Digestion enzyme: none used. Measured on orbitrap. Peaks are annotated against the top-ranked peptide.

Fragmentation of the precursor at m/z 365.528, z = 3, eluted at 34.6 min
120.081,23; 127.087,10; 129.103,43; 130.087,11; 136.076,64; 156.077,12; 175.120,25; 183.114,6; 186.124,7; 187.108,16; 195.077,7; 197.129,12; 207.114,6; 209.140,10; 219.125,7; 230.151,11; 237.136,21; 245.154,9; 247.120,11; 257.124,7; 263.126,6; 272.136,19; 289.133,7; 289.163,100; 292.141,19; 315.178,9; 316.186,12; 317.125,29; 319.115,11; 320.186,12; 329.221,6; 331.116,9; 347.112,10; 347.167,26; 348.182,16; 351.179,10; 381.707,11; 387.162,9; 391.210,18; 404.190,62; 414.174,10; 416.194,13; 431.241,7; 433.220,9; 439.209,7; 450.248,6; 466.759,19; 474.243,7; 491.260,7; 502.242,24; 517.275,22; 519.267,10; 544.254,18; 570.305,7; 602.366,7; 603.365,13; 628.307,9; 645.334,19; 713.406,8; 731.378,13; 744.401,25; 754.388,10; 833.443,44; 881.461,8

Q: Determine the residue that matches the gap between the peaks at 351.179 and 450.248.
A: Gap: 99.069 | Match: valine (V) | Residue mass: 99.068

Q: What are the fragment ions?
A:
y2	289.16
y3	404.19
y6	744.40
y1	175.12
y4	517.28
y2-NH3	272.14
y5	645.33
b3	351.18
y3-NH3	387.16
y5-NH3	628.31
b4-NH3	433.22
y7	881.46
a2	186.12
b4	450.25

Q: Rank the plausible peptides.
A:
1) NVHVQIDNR, probability 0.99

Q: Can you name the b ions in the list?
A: b3 and b4.

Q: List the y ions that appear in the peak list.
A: y1, y2, y3, y4, y5, y6 and y7.

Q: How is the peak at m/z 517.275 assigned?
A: That peak, m/z 517.275, is y4: the last 4 residues (IDNR), charge 1+.

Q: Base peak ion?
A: m/z: 289.163 | Ion: y2 | Description: the last 2 residues (NR), charge 1+